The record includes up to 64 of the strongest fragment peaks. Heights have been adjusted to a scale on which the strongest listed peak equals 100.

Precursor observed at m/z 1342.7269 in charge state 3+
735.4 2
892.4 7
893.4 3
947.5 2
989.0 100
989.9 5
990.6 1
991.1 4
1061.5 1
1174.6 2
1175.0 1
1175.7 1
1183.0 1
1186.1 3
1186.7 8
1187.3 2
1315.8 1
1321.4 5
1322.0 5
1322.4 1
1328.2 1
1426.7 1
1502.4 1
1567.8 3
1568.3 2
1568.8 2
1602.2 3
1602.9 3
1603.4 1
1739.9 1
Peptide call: (tmtpro)-TITDVINIGIGGSDLGPLM(ox)VTEALK(tmtpro)PYSSEGPR as its M+1 isotope, possible, 40%; (tmtpro)-TITDVIN(deam)IGIGGSDLGPLM(ox)VTEALK(tmtpro)PYSSEGPR, unlikely, 5%; other, possible, 55%
The 1 Da shift has two readings: isotope or deamidation.
Neutral mass: 4025.159 Da (M+1 peak)
Ions assigned (best match):
735.4 2 (b4+)
892.4 7 (y8+)
893.4 3 (y8+ isotope)
947.5 2 (b6+)
989.0 100 (y26+++)
989.9 5 (unknown)
990.6 1 (unknown)
991.1 4 (unknown)
1061.5 1 (b7+)
1174.6 2 (b8+)
1175.0 1 (unknown)
1175.7 1 (unknown)
1183.0 1 (unknown)
1186.1 3 (unknown)
1186.7 8 (unknown)
1187.3 2 (unknown)
1315.8 1 (unknown)
1321.4 5 (unknown)
1322.0 5 (unknown)
1322.4 1 (unknown)
1328.2 1 (unknown)
1426.7 1 (unknown)
1502.4 1 (unknown)
1567.8 3 (b25++)
1568.3 2 (unknown)
1568.8 2 (unknown)
1602.2 3 (unknown)
1602.9 3 (unknown)
1603.4 1 (unknown)
1739.9 1 (unknown)

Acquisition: Derived from Macaca mulatta. Sample details: run type: fraction series; material: seminal fluid; mixed conditions: pre-THC, moderate THC, heavy THC and post-discontinuation samples plus pooled reference. The enzyme used for digestion was trypsin. Which instrument? Orbitrap Fusion. Fragment tolerance: 0.5 m/z.